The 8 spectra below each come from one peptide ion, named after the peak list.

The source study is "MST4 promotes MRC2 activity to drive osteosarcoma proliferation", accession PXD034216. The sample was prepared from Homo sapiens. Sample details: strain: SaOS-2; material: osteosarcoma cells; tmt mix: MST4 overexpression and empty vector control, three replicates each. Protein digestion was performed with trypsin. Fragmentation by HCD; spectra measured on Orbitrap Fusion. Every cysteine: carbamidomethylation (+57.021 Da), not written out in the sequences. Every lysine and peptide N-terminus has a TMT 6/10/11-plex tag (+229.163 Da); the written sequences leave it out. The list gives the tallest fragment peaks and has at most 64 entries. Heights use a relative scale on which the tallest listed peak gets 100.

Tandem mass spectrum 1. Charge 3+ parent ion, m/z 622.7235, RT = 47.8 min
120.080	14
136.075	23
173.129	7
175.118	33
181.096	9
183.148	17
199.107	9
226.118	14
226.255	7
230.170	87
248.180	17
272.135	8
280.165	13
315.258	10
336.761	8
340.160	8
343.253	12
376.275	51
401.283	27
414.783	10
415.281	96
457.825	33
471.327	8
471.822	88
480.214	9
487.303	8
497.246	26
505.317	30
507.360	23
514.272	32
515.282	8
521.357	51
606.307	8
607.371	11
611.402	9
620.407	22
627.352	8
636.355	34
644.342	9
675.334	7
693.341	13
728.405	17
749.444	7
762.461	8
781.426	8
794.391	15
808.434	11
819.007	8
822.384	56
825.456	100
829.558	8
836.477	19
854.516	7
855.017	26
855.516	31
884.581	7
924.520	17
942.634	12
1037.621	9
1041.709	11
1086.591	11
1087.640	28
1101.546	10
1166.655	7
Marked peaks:
- y1, 175.12
- y4, 514.27
- y5, 627.35
- y6, 728.41
- y7, 825.46
- y8, 924.52
- y9, 1037.62
- y10, 1166.66
- y11++, 762.46
- b1, 343.25
- b3, 829.56
- b3++, 415.28
- b4, 942.63
- b4++, 471.82
- b5, 1041.71
- b5++, 521.36
- b7++, 620.41
- y2-NH3, 272.14
- y4-NH3, 497.25
- y7-NH3, 808.43
- b7-H2O++, 611.40
- a1, 315.26
- int. PT-H2O, 181.10
- int. PT, 199.11
- int. PQ, 226.12
- int. PQN, 340.16
- cleaved tag, 230.17
Best candidate: LKELVPTLPQNR
Chance of being right: 0.99
Not ruled out: none found
Precursor mass error: -0.9 ppm | Backbone bonds with an ion: 9 of 11 | Observed mass: 1865.149 Da | Order not fixed by the main ion series: P9-N11

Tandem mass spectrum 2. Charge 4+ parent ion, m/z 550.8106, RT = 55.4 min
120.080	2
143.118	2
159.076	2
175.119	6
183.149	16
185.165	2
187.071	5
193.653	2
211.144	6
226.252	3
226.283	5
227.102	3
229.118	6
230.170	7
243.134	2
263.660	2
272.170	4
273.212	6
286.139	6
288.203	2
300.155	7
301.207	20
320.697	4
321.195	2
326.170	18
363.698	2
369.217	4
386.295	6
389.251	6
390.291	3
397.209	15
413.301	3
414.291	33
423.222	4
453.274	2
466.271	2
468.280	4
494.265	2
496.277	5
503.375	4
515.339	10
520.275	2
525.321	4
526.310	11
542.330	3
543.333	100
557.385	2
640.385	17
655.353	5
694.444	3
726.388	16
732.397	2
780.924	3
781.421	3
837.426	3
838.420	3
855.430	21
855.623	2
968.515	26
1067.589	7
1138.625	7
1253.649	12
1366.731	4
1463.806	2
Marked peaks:
- y1, 175.12
- y2, 288.20
- y3, 389.25
- y4, 526.31
- y4++, 263.66
- y5, 655.35
- y6, 726.39
- y6++, 363.70
- y7, 855.43
- y8, 968.52
- y9, 1067.59
- y10, 1138.63
- y11, 1253.65
- y12, 1366.73
- y13++, 732.40
- y14++, 780.92
- b1, 301.21
- b2, 414.29
- b3, 543.33
- b4, 640.39
- y7-H2O, 837.43
- b3-H2O, 525.32
- a1, 273.21
- a2, 386.30
- a3, 515.34
- int. DA-CO, 159.08
- int. PL-CO, 183.15
- int. DA, 187.07
- int. PL, 211.14
- int. EP, 227.10
- int. LD, 229.12
- int. IE, 243.13
- int. DAV, 286.14
- int. LDA, 300.16
- int. PLD, 326.17
- int. PLDA, 397.21
- int. PPLD, 423.22
- int. PLDAV, 496.28
- int. PPPLD, 520.28
- cleaved tag, 230.17
- y14++ M+1, 781.42
Best candidate: AIEPPPLDAVIEAEHTLR
Chance of being right: 0.99
Not ruled out: none found
Precursor mass error: +1.4 ppm | Backbone bonds with an ion: 17 of 17 | Observed mass: 2199.213 Da | Order not fixed by the main ion series: none

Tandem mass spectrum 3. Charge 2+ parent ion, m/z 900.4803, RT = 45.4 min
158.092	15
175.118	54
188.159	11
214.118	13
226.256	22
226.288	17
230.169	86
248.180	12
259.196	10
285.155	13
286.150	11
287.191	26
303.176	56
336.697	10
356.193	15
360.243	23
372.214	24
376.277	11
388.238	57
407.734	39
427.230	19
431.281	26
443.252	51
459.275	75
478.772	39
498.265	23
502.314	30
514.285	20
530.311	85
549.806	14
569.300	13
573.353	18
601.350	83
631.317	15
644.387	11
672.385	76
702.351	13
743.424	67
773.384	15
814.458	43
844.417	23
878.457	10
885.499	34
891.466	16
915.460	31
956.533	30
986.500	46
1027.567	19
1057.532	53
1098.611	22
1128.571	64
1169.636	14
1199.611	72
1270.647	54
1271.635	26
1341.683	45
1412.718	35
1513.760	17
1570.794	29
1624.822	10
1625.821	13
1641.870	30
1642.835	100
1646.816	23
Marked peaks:
- y1, 175.12
- y3, 303.18
- y7, 631.32
- y8, 702.35
- y9, 773.38
- y10, 844.42
- y11, 915.46
- y12, 986.50
- y13, 1057.53
- y14, 1128.57
- y15, 1199.61
- y16, 1270.65
- y17, 1341.68
- y18, 1412.72
- y19, 1513.76
- b1, 287.19
- b2, 388.24
- b3, 459.28
- b4, 530.31
- b5, 601.35
- b6, 672.39
- b7, 743.42
- b8, 814.46
- b9, 885.50
- b10, 956.53
- b11, 1027.57
- b12, 1098.61
- b13, 1169.64
- y1-NH3, 158.09
- y3-NH3, 286.15
- a1, 259.20
- a2, 360.24
- a3, 431.28
- a4, 502.31
- a5, 573.35
- a6, 644.39
- precursor-H2O++, 891.47
- int. AAA, 214.12
- int. AAAA, 285.16
- cleaved tag, 230.17
Best candidate: GTAAAAAAAAAAAAAGEGAR
Chance of being right: 0.99
Not ruled out: none found
Precursor mass error: -1.6 ppm | Backbone bonds with an ion: 15 of 19 | Observed mass: 1798.946 Da | Order not fixed by the main ion series: A14-E17, G18-A19

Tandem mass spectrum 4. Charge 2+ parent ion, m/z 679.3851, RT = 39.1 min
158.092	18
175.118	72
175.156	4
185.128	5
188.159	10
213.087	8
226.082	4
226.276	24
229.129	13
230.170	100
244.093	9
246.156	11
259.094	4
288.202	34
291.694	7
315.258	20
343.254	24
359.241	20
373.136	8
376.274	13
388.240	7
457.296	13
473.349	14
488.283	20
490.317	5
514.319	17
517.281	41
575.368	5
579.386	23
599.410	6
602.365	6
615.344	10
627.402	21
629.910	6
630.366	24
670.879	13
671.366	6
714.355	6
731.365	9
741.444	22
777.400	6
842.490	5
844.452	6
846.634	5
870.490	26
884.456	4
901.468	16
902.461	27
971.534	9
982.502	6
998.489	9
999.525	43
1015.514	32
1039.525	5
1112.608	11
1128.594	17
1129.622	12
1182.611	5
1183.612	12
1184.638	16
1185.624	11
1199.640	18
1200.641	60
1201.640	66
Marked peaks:
- y1, 175.12
- y2, 246.16
- y3, 359.24
- y4, 488.28
- y6, 731.37
- y7, 844.45
- y8, 901.47
- y9, 1015.51
- b1, 343.25
- b2, 457.30
- b3, 514.32
- b4, 627.40
- b5, 741.44
- b6, 870.49
- b7, 999.53
- b8, 1112.61
- y1-NH3, 158.09
- y2-NH3, 229.13
- y8-NH3, 884.46
- y9-NH3, 998.49
- b7-NH3, 982.50
- a1, 315.26
- a4, 599.41
- a6, 842.49
- a7, 971.53
- precursor-NH3++, 670.88
- int. IA, 185.13
- int. NE-H2O, 226.08
- int. NE, 244.09
- int. EE, 259.09
- int. NEE, 373.14
- cleaved tag, 230.17
Best candidate: LNGLNEEIAR
Chance of being right: 0.99
Not ruled out: none found
Precursor mass error: -0.6 ppm | Backbone bonds with an ion: 9 of 9 | Observed mass: 1356.756 Da | Order not fixed by the main ion series: none

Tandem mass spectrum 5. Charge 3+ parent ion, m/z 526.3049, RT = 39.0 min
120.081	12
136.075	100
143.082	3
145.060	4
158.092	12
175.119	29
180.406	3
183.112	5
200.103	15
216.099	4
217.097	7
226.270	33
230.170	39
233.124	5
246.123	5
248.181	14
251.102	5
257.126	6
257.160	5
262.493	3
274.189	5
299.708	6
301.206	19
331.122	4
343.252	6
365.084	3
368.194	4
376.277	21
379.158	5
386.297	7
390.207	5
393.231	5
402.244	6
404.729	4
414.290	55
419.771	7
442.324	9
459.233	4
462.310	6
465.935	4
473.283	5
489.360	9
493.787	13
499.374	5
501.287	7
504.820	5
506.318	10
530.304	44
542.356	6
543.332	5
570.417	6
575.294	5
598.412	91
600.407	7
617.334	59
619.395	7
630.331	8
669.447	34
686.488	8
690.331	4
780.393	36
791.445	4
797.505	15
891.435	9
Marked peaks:
- y1, 175.12
- y2, 274.19
- y3, 402.24
- y4, 473.28
- y5, 530.30
- y6, 617.33
- y7, 780.39
- b1, 301.21
- b2, 414.29
- b4, 598.41
- b5, 669.45
- b6, 797.51
- y1-NH3, 158.09
- y2-NH3, 257.16
- y8-NH3, 891.44
- y12-NH3++, 630.33
- a2, 386.30
- a3, 499.37
- a4, 570.42
- int. AA, 143.08
- int. SG, 145.06
- int. AQ, 200.10
- int. SGA, 216.10
- int. YS, 251.10
- int. QYS, 379.16
- immonium Y, 136.08
- cleaved tag, 230.17
Best candidate: ALIAAQYSGAQVR
Chance of being right: 0.99
Not ruled out: none found
Precursor mass error: -0.4 ppm | Backbone bonds with an ion: 11 of 12 | Observed mass: 1575.893 Da | Order not fixed by the main ion series: I3-A4

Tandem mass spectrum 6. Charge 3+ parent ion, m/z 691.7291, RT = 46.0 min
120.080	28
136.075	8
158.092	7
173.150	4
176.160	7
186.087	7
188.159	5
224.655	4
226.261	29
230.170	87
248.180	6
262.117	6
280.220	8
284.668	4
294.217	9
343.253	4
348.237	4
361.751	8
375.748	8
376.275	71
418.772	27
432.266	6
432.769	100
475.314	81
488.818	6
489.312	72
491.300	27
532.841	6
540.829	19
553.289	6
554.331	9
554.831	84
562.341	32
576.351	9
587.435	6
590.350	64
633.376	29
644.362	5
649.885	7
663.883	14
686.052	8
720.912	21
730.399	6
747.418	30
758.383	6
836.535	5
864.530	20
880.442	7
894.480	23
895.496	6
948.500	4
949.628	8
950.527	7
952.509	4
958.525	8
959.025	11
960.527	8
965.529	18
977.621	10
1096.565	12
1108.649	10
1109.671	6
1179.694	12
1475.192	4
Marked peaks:
- y1, 376.28
- y2, 491.30
- y3, 562.34
- y4, 633.38
- y5, 747.42
- y6, 894.48
- y7, 965.53
- y8, 1096.57
- b1++, 294.22
- b2++, 375.75
- b3, 864.53
- b3++, 432.77
- b4, 977.62
- b4++, 489.31
- b5, 1108.65
- b5++, 554.83
- b6, 1179.69
- b6++, 590.35
- b7++, 663.88
- b8++, 720.91
- y5-NH3, 730.40
- y7-NH3, 948.50
- a3, 836.54
- precursor-NH3+++, 686.05
- int. NA-CO, 158.09
- int. NA, 186.09
- int. FN, 262.12
- immonium F, 120.08
- immonium Y, 136.08
- cleaved tag, 230.17
Best candidate: KYNIMAFNAADK
Chance of being right: 0.99
Not ruled out: none found
Precursor mass error: -2.0 ppm | Backbone bonds with an ion: 11 of 11 | Observed mass: 2072.165 Da | Order not fixed by the main ion series: none

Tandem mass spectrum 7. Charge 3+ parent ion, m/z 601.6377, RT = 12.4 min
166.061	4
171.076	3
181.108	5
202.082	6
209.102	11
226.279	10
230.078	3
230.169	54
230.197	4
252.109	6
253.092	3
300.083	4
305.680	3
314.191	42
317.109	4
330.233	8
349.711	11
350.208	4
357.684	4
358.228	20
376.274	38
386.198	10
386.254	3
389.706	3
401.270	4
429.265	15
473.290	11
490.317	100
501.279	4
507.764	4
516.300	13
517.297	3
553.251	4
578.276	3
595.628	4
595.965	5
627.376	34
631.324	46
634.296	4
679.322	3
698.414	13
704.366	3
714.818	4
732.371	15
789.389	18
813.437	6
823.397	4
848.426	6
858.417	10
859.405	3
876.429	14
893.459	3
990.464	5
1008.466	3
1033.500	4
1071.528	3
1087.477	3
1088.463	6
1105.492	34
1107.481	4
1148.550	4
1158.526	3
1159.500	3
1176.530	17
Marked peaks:
- y1, 376.27
- y2, 490.32
- y3, 627.38
- y3++, 314.19
- y4, 698.41
- y4++, 349.71
- y5, 813.44
- y7++, 507.76
- y8, 1071.53
- b1, 358.23
- b2, 429.27
- b3, 516.30
- b4, 631.32
- b5, 732.37
- b6, 789.39
- b7, 876.43
- b8, 990.46
- b9, 1105.49
- b10, 1176.53
- y2-NH3, 473.29
- y3-NH3++, 305.68
- y9-NH3++, 578.28
- b7-H2O, 858.42
- b7-NH3, 859.41
- b9-H2O, 1087.48
- b9-NH3, 1088.46
- b10-H2O, 1158.53
- b10-NH3, 1159.50
- a1, 330.23
- a2, 401.27
- a7, 848.43
- precursor-NH3+++, 595.97
- int. AH-CO, 181.11
- int. SN, 202.08
- int. AH, 209.10
- int. ND, 230.08
- int. HN, 252.11
- int. SND, 317.11
- cleaved tag, 230.17
Best candidate: QASDTGSNDAHNK
Chance of being right: 0.99
Not ruled out: none found
Precursor mass error: -2.6 ppm | Backbone bonds with an ion: 12 of 12 | Observed mass: 1801.891 Da | Order not fixed by the main ion series: none

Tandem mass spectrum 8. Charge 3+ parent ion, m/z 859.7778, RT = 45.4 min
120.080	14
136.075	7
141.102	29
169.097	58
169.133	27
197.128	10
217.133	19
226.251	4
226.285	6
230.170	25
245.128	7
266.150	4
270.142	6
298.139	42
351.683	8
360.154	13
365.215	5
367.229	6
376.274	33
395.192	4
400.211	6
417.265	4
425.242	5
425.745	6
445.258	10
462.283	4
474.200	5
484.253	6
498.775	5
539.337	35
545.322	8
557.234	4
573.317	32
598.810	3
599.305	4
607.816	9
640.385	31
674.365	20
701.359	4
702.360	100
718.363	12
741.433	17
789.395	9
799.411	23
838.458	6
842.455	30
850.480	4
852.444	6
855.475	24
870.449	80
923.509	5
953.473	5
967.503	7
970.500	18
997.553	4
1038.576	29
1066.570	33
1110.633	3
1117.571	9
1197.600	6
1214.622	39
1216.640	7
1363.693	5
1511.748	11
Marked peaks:
- y1, 376.27
- y2, 539.34
- y3, 640.39
- y4, 741.43
- y5, 855.48
- y6, 970.50
- y7, 1117.57
- y8, 1214.62
- y8++, 607.82
- y11, 1511.75
- b3, 445.26
- b4, 573.32
- b5, 702.36
- b6, 799.41
- b7, 870.45
- b8, 967.50
- b9, 1066.57
- b12, 1363.69
- y6-NH3, 953.47
- y8-NH3, 1197.60
- y8-H2O++, 598.81
- y8-NH3++, 599.31
- b7-H2O, 852.44
- b11-H2O, 1216.64
- a3, 417.27
- a4, 545.32
- a5, 674.37
- a7, 842.46
- a9, 1038.58
- int. PA-CO, 141.10
- int. PA, 169.10
- int. PV-CO, 169.13
- int. PV, 197.13
- int. PF-CO, 217.13
- int. PF, 245.13
- int. PAP, 266.15
- int. EPA, 298.14
- int. PFD, 360.15
- int. PAPV, 365.22
- int. EPAP, 395.19
- int. PFDN, 474.20
- immonium F, 120.08
- immonium Y, 136.08
- cleaved tag, 230.17
Best candidate: GGTQEPAPVPAEPFDNTTYK
Chance of being right: 0.99
Not ruled out: none found
Precursor mass error: -1.9 ppm | Backbone bonds with an ion: 15 of 19 | Observed mass: 2576.312 Da | Order not fixed by the main ion series: G1-T3, P10-E12